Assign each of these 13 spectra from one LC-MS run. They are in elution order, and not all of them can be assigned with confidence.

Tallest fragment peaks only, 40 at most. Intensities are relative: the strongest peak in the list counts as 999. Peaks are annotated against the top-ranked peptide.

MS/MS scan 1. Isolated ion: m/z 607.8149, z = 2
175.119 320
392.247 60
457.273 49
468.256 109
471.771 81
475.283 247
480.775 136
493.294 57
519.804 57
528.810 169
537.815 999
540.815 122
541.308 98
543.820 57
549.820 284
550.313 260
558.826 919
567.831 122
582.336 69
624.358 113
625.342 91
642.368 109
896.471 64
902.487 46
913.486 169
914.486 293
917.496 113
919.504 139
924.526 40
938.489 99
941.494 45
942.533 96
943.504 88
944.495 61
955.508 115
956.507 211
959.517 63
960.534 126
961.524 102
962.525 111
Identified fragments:
175.119	y1
392.247	b1
468.256	int PVRD
471.771	b6-H3PO4^2
475.283	b2-H3PO4
558.826	prec-H3PO4^2
624.358	y5-H2O
625.342	y5-NH3
642.368	y5
942.533	b6-H3PO4
Best candidate: [TMTpro]-ST[Phospho]PVRDR - 95%
Modified residues: a TMTpro tag on the N-terminus and phosphorylation on T2
Elemental formula: C41[13C]7H85N14[15N]2O18P
Protein match: Apoptotic chromatin condensation inducer in the nucleus (ACIN1, Q9UKV3)
Neutral mass: 1213.615 Da

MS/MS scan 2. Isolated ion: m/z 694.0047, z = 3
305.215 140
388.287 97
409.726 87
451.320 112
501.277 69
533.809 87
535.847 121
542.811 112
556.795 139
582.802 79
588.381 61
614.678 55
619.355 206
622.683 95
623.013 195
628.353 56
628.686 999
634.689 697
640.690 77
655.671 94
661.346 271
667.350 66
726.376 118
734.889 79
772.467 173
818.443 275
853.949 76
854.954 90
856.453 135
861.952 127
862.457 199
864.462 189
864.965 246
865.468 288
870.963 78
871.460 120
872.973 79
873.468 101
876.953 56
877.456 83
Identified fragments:
305.215	tag ion
409.726	b5^2
451.320	y1
582.802	y7-H3PO4^2
588.381	y2
661.346	prec-H3PO4^3
772.467	y4
818.443	b5
Best candidate: [TMTpro]-GQRGDS[Phospho]RS[Phospho]PSHK[TMTpro] - 85%
Modified residues: a TMTpro tag on the N-terminus, phosphorylation on S6, phosphorylation on S8 and a TMTpro tag on K12
Elemental formula: C67[13C]14H138N24[15N]4O31P2
Protein match: Serine/arginine repetitive matrix protein 2 (SRRM2, Q9UQ35)
Neutral mass: 2078.992 Da

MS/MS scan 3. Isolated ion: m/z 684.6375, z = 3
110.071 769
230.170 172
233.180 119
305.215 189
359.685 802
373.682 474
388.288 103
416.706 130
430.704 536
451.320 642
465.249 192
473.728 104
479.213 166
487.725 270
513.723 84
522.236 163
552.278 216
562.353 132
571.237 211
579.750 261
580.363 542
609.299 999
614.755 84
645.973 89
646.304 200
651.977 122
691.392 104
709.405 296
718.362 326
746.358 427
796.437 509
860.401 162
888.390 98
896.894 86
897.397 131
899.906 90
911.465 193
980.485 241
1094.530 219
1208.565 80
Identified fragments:
110.071	imm. H
305.215	tag ion
373.682	b4^2
430.704	b5^2
451.320	y1
465.249	b1
479.213	b6-NH3^2
487.725	b6^2
522.236	b7-H3PO4^2
552.278	b2
562.353	y2-H2O
579.750	b8-H3PO4^2
580.363	y2
609.299	b3
651.977	prec-H3PO4^3
691.392	y3-H2O
709.405	y3
718.362	a4
746.358	b4
796.437	y4
860.401	b5
911.465	y5
980.485	y6-H3PO4
1094.530	y7-H3PO4
1208.565	y8-H3PO4
Best candidate: [TMTpro]-C[Carbamidomethyl]SGHNNS[Phospho]DSEEK[TMTpro] - 99%
Modified residues: a TMTpro tag on the N-terminus, carbamidomethylation on C1, phosphorylation on S7 and a TMTpro tag on K12
Elemental formula: C66[13C]14H129N20[15N]4O34PS
Protein match: Corepressor interacting with RBPJ 1 (CIR1, Q86X95)
Neutral mass: 2050.891 Da

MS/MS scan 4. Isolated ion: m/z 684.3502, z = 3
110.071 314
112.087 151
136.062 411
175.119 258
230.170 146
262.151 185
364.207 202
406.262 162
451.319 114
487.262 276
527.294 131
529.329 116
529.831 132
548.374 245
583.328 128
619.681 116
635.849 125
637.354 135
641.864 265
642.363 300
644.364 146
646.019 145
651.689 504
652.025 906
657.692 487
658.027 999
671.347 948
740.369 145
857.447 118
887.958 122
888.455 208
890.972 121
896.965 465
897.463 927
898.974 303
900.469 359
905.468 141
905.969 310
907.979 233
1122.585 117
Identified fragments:
110.071	imm. H
112.087	imm. R-NH3
175.119	y1
364.207	b4-H2O^2
406.262	b1
487.262	y5
641.864	b10-H3PO4^2
642.363	b10-H3PO4^2 13C
644.364	b3
651.689	prec-H3PO4^3
652.025	prec-H3PO4^3 13C
671.347	y7
740.369	y8-H3PO4
Best candidate: [TMTpro]-THTTALAGRS[Phospho]PSPASGR - 75%; else [TMTpro]-THTT[Phospho]ALAGRSPSPASGR - 10%
The doubt is over which residue is modified.
Protein match: Serine/arginine repetitive matrix protein 2 (SRRM2, Q9UQ35)
Neutral mass: 2050.029 Da

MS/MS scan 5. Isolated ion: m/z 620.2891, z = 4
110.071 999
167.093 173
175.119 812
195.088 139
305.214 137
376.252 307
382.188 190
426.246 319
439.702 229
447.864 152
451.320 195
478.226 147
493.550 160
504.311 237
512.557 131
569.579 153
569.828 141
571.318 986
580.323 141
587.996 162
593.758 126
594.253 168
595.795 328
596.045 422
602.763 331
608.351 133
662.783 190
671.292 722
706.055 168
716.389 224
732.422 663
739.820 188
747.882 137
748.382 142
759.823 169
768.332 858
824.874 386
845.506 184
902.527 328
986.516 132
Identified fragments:
110.071	imm. H
167.093	int GH-CO
175.119	y1
195.088	int GH
305.214	tag ion
376.252	b1
382.188	y6^2
439.702	y7^2
478.226	y4
504.311	b2
595.795	prec-H3PO4^4
596.045	prec-H3PO4^4 13C
602.763	y10-H3PO4^2
671.292	y11-H3PO4^2
732.422	b4
739.820	y12-H3PO4^2
768.332	y13-H3PO4^2
824.874	y14-H3PO4^2
845.506	b5
902.527	b6
Best candidate: [TMTpro]-AQDIIGHHQS[Phospho]EDRETSDR - 98%
Modified residues: a TMTpro tag on the N-terminus and phosphorylation on S10
Elemental formula: C91[13C]7H158N31[15N]2O40P
Protein match: Zinc finger CCCH domain-containing protein 13 (ZC3H13, Q5T200)
Neutral mass: 2477.127 Da

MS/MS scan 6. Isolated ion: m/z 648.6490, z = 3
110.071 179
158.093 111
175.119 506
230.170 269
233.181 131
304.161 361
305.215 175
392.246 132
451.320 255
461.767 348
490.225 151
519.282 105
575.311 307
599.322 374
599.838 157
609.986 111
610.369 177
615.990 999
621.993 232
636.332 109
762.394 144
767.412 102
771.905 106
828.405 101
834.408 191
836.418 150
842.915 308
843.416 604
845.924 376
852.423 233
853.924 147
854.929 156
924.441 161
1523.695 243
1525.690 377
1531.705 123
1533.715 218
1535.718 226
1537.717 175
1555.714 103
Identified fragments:
158.093	y1-NH3
175.119	y1
304.161	y2
305.215	tag ion
392.246	b1
461.767	y5^2
490.225	y4
519.282	y6^2
575.311	b3-H3PO4
615.990	prec-H3PO4^3
636.332	y8^2
771.905	b9-H3PO4^2
924.441	b6-H3PO4
Best candidate: [TMTpro]-SNS[Phospho]FSDK[TMTpro]GEER - 90%
Modified residues: a TMTpro tag on the N-terminus, phosphorylation on S3 and a TMTpro tag on K7
Elemental formula: C66[13C]14H129N18[15N]4O31P
Protein match: Cytoplasmic dynein 2 intermediate chain 1 (DYNC2I1, Q8WVS4)
Neutral mass: 1942.925 Da

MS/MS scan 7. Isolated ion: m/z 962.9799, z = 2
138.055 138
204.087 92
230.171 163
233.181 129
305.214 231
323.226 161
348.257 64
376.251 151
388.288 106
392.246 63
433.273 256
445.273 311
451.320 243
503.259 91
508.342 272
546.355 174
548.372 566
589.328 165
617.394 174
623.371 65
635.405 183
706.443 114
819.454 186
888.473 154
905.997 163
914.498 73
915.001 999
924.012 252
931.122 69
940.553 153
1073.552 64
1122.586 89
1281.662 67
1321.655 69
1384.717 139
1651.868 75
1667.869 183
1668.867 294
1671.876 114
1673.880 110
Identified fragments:
305.214	tag ion
348.257	a1
376.251	b1
445.273	b2-H3PO4
451.320	y1
508.342	y2
623.371	y3
Best candidate: [TMTpro]-AS[Phospho]PGGVSTSSSDGK[TMTpro] - 75%
Neutral mass: 1923.945 Da

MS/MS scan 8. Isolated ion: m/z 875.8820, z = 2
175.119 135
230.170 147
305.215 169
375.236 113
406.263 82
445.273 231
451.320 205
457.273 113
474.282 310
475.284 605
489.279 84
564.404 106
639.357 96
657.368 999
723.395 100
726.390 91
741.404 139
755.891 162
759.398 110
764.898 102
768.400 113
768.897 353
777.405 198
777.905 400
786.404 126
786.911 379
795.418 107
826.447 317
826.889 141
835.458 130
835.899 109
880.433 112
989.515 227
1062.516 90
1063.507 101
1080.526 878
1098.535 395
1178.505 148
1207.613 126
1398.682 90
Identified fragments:
175.119	y1
305.215	tag ion
375.236	y3
406.263	b1
475.284	b2-H3PO4
489.279	y4
639.357	y6-H2O
657.368	y6
726.390	y7-H3PO4
826.889	prec-H3PO4^2
1080.526	y10-H3PO4
1178.505	y10
Best candidate: [TMTpro]-TS[Phospho]PPC[Carbamidomethyl]S[Phospho]PANLSR - 99%
Modified residues: a TMTpro tag on the N-terminus, phosphorylation on S2, carbamidomethylation on C5 and phosphorylation on S6
Elemental formula: C60[13C]7H114N18[15N]2O28P2S
Protein match: Choline-phosphate cytidylyltransferase A (PCYT1A, P49585)
Neutral mass: 1749.749 Da

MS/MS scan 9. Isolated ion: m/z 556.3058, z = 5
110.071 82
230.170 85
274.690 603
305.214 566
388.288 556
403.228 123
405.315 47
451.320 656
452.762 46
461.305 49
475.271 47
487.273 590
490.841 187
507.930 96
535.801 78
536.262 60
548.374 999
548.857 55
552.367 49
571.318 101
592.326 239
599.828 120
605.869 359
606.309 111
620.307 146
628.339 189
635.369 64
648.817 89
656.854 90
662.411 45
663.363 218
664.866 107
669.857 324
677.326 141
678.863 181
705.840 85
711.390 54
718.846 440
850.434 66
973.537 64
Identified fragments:
274.690	y2^2
305.214	tag ion
403.228	b5^2
451.320	y1
452.762	b6^2
487.273	b7-H3PO4^2
490.841	y3^2
535.801	b8-H3PO4^2
536.262	b7^2
548.374	y2
571.318	b9-H3PO4^2
592.326	b3
599.828	b10-H3PO4^2
605.869	y5^2
620.307	b9^2
628.339	b11-H3PO4^2
648.817	b10^2
662.411	y6^2
663.363	int DDK[TMTpro]
677.326	b11^2
678.863	b12-H3PO4^2
718.846	b12-H2O^2
850.434	b15-H3PO4^2
973.537	b7-H3PO4
Best candidate: [TMTpro]-TADGRVS[Phospho]PAGGTLDDK[TMTpro]PK[TMTpro] - 99%
Modified residues: a TMTpro tag on the N-terminus, phosphorylation on S7, a TMTpro tag on K16 and a TMTpro tag on K18
Elemental formula: C98[13C]21H201N26[15N]6O40P
Protein match: HMG box transcription factor BBX (BBX, Q8WY36)
Neutral mass: 2776.493 Da

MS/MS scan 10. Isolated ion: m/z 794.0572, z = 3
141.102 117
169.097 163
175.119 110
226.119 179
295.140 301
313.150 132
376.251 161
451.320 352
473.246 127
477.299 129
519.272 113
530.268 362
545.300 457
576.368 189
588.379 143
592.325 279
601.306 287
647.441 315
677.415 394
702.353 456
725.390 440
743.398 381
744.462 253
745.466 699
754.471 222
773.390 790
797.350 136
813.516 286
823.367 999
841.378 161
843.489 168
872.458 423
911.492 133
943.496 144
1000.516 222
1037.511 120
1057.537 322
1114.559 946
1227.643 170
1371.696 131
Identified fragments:
141.102	int PA-CO
169.097	int PA
175.119	y1
226.119	int PAG
313.150	int PAGS
473.246	y5
530.268	y6
545.300	b3-H3PO4
601.306	y7
702.353	y8
743.398	b5-H3PO4
773.390	y9
823.367	b5-H2O
841.378	b5
872.458	y10
911.492	b7-H3PO4
943.496	y11
1000.516	y12
1057.537	y13
1114.559	y14
1227.643	y15
1371.696	y17
Best candidate: [TMTpro]-NGS[Phospho]PTPAGSLGGGAVATAGGPGSR - 99%
Modified residues: a TMTpro tag on the N-terminus and phosphorylation on S3
Elemental formula: C89[13C]7H160N29[15N]2O37P
Protein match: Protein FAM117B (FAM117B, Q6P1L5)
Neutral mass: 2379.150 Da

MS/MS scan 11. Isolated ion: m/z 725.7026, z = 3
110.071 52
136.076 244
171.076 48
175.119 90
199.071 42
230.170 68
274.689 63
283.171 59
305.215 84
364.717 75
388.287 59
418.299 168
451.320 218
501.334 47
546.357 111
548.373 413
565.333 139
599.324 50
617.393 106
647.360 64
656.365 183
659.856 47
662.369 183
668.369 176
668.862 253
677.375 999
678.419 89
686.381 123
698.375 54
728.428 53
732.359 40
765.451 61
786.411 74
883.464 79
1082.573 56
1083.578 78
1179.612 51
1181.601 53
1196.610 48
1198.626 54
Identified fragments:
136.076	imm. Y
274.689	y2^2
305.215	tag ion
418.299	b1
451.320	y1
501.334	b2-CH4SO
548.373	y2
565.333	b2
617.393	y3-H3PO4
678.419	b3
765.451	b4
1082.573	b7
Best candidate: [TMTpro]-LM[Oxidation]LSTSEYSQS[Phospho]PK[TMTpro] - 90%
Modified residues: a TMTpro tag on the N-terminus, oxidation on M2, phosphorylation on S11 and a TMTpro tag on K13
Elemental formula: C79[13C]14H154N17[15N]4O33PS
Protein match: TP53-binding protein 1 (TP53BP1, Q12888)
Neutral mass: 2174.086 Da

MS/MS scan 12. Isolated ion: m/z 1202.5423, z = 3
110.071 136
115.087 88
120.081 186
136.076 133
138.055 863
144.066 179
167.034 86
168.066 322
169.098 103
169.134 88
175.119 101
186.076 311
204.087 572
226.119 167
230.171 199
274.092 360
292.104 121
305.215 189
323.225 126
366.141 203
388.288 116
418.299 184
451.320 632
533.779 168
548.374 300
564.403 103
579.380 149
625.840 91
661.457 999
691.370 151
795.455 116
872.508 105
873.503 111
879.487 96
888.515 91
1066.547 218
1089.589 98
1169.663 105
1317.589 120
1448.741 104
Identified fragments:
120.081	imm. F
305.215	tag ion
451.320	y1
533.779	b6^2
564.403	y2
625.840	b8^2
661.457	y3
691.370	b3
1066.547	b6
1448.741	b10-H3PO4
Best candidate: [TMTpro]-RDDFLDLAES[Phospho]PNASDTEC[Carbamidomethyl]S[Phospho]DEIPLK[TMTpro] - 35%; else [TMTpro]-RDDFLDLAES[Phospho]PNAS[Phospho]DTEC[Carbamidomethyl]SDEIPLK[TMTpro] - 25%; else [TMTpro]-RDDFLDLAES[Phospho]PNASDT[Phospho]EC[Carbamidomethyl]SDEIPLK[TMTpro] - 15%; else [TMTpro]-RDDFLDLAESPNAS[Phospho]DTEC[Carbamidomethyl]S[Phospho]DEIPLK[TMTpro] - 5%
The doubt is over which residue is modified.
Protein match: GRAM domain-containing protein 4 (GRAMD4, Q6IC98)
Neutral mass: 3604.605 Da

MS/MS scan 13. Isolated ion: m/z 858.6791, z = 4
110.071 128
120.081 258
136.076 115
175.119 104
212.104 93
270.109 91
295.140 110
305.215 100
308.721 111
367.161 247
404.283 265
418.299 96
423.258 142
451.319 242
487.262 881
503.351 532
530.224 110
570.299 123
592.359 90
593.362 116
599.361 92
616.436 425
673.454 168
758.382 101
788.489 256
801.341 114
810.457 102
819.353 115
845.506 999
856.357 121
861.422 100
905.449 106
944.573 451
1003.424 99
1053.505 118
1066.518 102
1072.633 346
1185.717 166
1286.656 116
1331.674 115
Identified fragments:
120.081	imm. F
136.076	imm. Y
175.119	y1
212.104	int PGG
270.109	int PGD
305.215	tag ion
367.161	int PPGD
404.283	b1
487.262	y5
503.351	b2
530.224	int PPGDY
570.299	y6-H3PO4
616.436	b3
673.454	b4
758.382	y8-H3PO4
788.489	b5
845.506	b6
856.357	y8
905.449	y9-H3PO4
944.573	b7
1003.424	y9
1072.633	b8
1185.717	b9
Best candidate: [TMTpro]-VVLGDGVQLPPGDYSTTPGGTLFSTT[Phospho]PGGTR - 85%
Modified residues: a TMTpro tag on the N-terminus and phosphorylation on T26
Elemental formula: C142[13C]7H237N36[15N]2O52P
Protein match: Eukaryotic translation initiation factor 4E-binding protein 1 (EIF4EBP1, Q13541)
Neutral mass: 3430.687 Da

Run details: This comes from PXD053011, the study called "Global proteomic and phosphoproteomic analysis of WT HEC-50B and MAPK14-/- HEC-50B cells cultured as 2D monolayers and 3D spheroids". organism=Homo sapiens. Recorded for this sample: strain: HEC-50B; material: cells; time: 12 days culture; extract: phosphopeptides (Fe-NTA enrichment); mixed conditions: wild type and MAPK14 knockout, 2D monolayer and 3D spheroid; fraction: 4. Cleavage enzyme: trypsin. Instrument: Orbitrap Exploris 480 (fragmentation by HCD).